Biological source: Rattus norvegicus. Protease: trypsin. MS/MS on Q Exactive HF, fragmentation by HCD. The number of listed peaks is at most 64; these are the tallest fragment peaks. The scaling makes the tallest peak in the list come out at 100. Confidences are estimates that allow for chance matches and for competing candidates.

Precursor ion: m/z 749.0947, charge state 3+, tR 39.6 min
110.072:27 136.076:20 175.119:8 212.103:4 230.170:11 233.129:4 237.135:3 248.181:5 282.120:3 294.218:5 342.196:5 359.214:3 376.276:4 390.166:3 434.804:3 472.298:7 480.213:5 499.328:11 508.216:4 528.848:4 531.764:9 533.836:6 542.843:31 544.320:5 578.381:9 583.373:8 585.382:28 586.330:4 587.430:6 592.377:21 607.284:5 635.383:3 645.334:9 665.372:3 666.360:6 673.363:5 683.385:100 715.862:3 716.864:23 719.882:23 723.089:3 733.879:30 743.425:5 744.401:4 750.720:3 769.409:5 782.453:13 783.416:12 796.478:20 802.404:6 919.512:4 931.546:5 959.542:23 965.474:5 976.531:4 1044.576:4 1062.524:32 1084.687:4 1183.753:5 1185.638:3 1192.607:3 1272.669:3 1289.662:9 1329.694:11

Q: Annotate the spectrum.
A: 136.08 = immonium Y, 175.12 = y1, 230.17 = whole tag, 294.22 = b1^2, 390.17 = internal PYE, 434.80 = b4^2, 499.33 = b5^2, 531.76 = y9^2, 533.84 = b6-18^2, 542.84 = b6^2, 544.32 = y5, 583.37 = b7-18^2, 587.43 = b1, 592.38 = b7^2, 673.36 = y6, 743.43 = p-17^3, 802.40 = y7, 965.47 = y8, 1062.52 = y9, 1084.69 = b6, 1183.75 = b7

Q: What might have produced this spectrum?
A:
  (+229.16)-K(+229.16)PLAESVPYEEALANR - 99%
Probable co-eluting peptide: (+229.16)-EILPNYPESGHVPPLSGGR, charge 3, m/z 750.07; its peaks: 472.30 = b2, 585.38 = b3, 586.33 = y6, 683.39 = y7, 782.45 = y8, 796.48 = b5, 919.51 = y9, 959.54 = b6, 976.53 = y10, 1185.64 = b8, 1192.61 = y12, 1272.67 = b9, 1289.66 = y13, 1329.69 = b10